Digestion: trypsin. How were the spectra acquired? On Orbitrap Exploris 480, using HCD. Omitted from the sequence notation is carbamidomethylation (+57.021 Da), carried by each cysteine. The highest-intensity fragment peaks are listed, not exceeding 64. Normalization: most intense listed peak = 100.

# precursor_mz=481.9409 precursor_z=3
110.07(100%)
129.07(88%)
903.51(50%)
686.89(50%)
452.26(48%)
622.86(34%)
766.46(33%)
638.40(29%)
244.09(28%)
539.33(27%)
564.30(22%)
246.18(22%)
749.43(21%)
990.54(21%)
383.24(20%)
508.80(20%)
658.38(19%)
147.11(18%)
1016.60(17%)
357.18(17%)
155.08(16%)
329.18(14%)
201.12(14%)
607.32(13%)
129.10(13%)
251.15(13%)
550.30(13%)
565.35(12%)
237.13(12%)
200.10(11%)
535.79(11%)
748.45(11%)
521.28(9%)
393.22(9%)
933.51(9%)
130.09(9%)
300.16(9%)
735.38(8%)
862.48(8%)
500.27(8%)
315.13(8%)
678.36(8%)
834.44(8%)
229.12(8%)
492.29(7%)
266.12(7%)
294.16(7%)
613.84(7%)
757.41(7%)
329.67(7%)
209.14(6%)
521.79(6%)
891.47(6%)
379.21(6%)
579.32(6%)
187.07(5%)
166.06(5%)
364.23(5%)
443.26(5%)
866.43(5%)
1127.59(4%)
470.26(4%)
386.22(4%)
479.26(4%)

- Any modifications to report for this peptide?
  None to report.

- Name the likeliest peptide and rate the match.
  AGADILHQVGVHVK
Match confidence: very high

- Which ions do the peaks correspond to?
  147.11 -> y1 +K; 246.18 -> y2 +V; 383.24 -> y3 +H; 539.33 -> y5 +GV; 638.40 -> y6 +V; 766.46 -> y7 +Q; 903.51 -> y8 +H; 452.26 -> y8²⁺; 1016.60 -> y9 +L; 508.80 -> y9²⁺; 565.35 -> y10²⁺ +I; 622.86 -> y11²⁺ +D; 658.38 -> y12²⁺ +A; 686.89 -> y13²⁺ +G; 129.07 -> b2 +AG; 200.10 -> b3 +A; 315.13 -> b4 +D; 678.36 -> b7 +ILH; 129.10 -> y1-H2O; 130.09 -> y1-NH3; 749.43 -> y7-NH3; 187.07 -> AD internal; 201.12 -> DI-CO internal; 209.14 -> VH-CO internal; 229.12 -> DI internal; 237.13 -> VH internal; 244.09 -> GAD internal; 251.15 -> LH internal; 266.12 -> HQ internal; 294.16 -> GVH internal; 300.16 -> ADI internal; 357.18 -> GADI internal; 364.23 -> ILH internal; 379.21 -> LHQ internal; 393.22 -> VGVH internal; 479.26 -> DILH internal; 492.29 -> ILHQ internal; 110.07 -> imm(H)

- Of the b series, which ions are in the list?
  b2, b3, b4 and b7.